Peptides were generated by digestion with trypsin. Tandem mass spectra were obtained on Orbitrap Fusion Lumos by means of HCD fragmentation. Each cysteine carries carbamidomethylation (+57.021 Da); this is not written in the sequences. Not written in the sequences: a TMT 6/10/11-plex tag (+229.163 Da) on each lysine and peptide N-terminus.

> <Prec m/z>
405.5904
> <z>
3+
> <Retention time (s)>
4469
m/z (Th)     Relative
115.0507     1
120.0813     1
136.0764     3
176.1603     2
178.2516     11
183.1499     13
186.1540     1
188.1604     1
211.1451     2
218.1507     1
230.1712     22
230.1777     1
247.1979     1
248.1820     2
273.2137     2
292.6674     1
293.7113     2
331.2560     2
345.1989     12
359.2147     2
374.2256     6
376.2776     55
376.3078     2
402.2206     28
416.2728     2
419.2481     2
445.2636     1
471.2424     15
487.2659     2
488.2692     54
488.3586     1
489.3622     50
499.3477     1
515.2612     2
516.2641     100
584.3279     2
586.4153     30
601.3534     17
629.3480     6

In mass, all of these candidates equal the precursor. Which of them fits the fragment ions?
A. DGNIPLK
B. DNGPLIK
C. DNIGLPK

A = DGNIPLK. Matched b and y ions: 8 for A, 4 for B and 5 for C.

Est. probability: 98%
Fragment annotation: internal IP-CO 183.1499, internal IP 211.1451, whole tag 230.1712, y3^2+ 293.7113, b1 345.1989, a2 374.2256, y1 376.2776, b2 402.2206, a3 488.2692, y2 489.3622, b3 516.2641, y3 586.4153, a4 601.3534, b4 629.3480